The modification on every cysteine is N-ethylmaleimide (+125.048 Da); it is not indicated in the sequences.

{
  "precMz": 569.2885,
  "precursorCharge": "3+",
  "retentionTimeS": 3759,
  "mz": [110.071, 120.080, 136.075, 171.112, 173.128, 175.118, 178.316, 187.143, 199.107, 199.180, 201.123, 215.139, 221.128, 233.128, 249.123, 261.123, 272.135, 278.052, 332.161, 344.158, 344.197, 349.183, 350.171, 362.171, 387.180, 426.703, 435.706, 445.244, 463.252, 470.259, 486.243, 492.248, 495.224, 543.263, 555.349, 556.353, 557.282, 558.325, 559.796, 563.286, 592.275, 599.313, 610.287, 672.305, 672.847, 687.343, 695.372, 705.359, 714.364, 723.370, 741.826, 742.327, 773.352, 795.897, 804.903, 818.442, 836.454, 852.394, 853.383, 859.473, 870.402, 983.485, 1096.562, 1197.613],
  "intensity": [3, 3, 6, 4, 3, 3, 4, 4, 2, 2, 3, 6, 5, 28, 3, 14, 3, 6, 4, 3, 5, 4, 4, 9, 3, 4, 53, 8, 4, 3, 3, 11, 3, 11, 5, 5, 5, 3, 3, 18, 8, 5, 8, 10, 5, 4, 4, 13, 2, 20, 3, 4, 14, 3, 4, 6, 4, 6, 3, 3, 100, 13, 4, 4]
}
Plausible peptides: {"PYTFTLLPTEGHSSR": "very high, 99%"}
Modifications: none | Elemental formula: C77H116N20O24 | Mass error: -2.0 ppm | Share of listed intensity explained: 86% | Bond coverage: 13 of 14 | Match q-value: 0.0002 | Residues whose order the peaks leave open: none
Peak annotations:
- 870.402: y(8)
- 435.706: y(8)++
- 233.128: a(2)
- 723.370: b(6)
- 563.286: p-H2O+++
- 261.123: b(2)
- 773.352: y(7)
- 705.359: b(6)-H2O
- 983.485: y(9)
- 492.248: y(9)++
- 543.263: y(5)
- 672.305: y(6)
- 362.171: b(3)
- 592.275: b(5)-H2O
- 610.287: b(5)
- 818.442: b(7)-H2O
- 136.075: immonium Y
- 852.394: y(8)-H2O
- 215.139: int TL
- 672.847: y(12)++
- 221.128: int TF-CO
- 599.313: y(11)++
- 463.252: int TFTL
- 350.171: int TFT
- 804.903: y(14)++
- 1197.613: y(11)
- 426.703: y(8)-H2O++
- 332.161: int TFT-H2O
- 171.112: int PT-CO
- 349.183: y(3)
- 187.143: int TL-CO
- 695.372: a(6)
- 836.454: b(7)
- 486.243: y(4)
- 120.080: immonium F
- 344.158: b(3)-H2O
- 387.180: y(7)++
- 249.123: int TF
- 795.897: y(14)-H2O++
- 853.383: y(8)-NH3
- 110.071: immonium H
- 272.135: y(5)++
- 175.118: y(1)
- 199.107: int PT
- 714.364: y(13)-H2O++

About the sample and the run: Species listed for the study: Yarrowia lipolytica and Rhodotorula toruloides. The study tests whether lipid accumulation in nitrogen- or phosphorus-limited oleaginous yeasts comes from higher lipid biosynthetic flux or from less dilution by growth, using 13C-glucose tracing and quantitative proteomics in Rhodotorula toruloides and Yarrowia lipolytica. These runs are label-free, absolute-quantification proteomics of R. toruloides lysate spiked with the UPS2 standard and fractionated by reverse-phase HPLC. The proteins were cleaved with trypsin. Fragmentation | HCD.